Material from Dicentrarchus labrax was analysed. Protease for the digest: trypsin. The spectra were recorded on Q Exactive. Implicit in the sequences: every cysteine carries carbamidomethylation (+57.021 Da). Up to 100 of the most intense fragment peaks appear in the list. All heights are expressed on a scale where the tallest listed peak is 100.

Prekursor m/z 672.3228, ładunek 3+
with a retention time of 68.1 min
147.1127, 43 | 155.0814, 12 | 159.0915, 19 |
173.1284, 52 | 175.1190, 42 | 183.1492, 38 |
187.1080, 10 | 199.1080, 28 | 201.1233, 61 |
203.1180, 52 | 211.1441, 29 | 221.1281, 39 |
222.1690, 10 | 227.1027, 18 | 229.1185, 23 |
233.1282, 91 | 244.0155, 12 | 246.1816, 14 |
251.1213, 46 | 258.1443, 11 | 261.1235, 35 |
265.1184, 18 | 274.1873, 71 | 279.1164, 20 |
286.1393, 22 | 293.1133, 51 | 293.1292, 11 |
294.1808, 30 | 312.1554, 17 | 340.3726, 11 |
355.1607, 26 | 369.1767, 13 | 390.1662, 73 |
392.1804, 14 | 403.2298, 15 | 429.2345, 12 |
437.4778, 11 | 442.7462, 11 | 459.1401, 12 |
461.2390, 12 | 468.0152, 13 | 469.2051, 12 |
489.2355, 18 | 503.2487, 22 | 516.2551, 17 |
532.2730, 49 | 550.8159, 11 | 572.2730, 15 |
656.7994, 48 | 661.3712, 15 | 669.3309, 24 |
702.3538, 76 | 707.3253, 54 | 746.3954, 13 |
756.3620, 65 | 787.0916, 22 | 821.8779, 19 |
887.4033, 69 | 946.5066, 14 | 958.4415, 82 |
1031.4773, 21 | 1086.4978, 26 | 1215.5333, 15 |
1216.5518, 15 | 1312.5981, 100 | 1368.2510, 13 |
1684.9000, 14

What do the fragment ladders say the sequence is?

The precursor appears at m/z 672.3228 with charge 3+; its neutral mass is 2013.947 Da.

y ladder, starting at 19.018 for water plus a proton, read from the C-terminus:
y1 175.1190: +156.1012 = R
y2 274.1873: +99.0683 = V
y3 403.2298: +129.0425 = E
y4 532.2730: +129.0432 = E
y5 669.3309: +137.0579 = H
y6 756.3620: +87.0311 = S
y7 887.4033: +131.0413 = M
y8 958.4415: +71.0382 = A
y9 1086.4978: +128.0563 = Q
y10 1215.5333: +129.0355 = E
y11 1312.5981: +97.0648 = P
What remains between the final y ion and the whole peptide (MH+)? 702.36 = a stretch that the mass alone does not identify

We read the b series from the N-terminus, starting from a proton (1.007):
b2 211.1441: +210.1368 = a gap consistent with L/I + P
b4 503.2487: +292.1046 = a gap consistent with E + Y

Between the cleavages of b 503.2487 and y 1312.5981, by the precursor mass: 200.11 = a gap consistent with L/I + S, or T + V

So far the sequence reads [210.1368 Da][292.1046 Da][200.11 Da]PEQAMSHEEVR, with masses in place of the unread parts.

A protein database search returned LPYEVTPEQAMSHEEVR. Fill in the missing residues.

The gap of 210.1368 is LP, calculated 210.137.
The gap of 292.1046 is YE, calculated 292.106.
The gap of 200.11 is VT, calculated 200.116.
Its calculated mass is 2013.947 Da, and the precursor gives 2013.947.

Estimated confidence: almost certain
Peak labels: 175.12 (y1); 183.15 (a2); 211.14 (b2); 274.19 (y2); 355.16 (internal PEQ); 390.17 (internal PYE); 392.18 (internal YEV); 403.23 (y3); 489.24 (internal PYEV); 503.25 (b4); 532.27 (y4); 656.80 (y11(2+)); 669.33 (y5); 707.33 (y12(2+)); 756.36 (y6); 887.40 (y7); 958.44 (y8); 1086.50 (y9); 1215.53 (y10); 1312.60 (y11)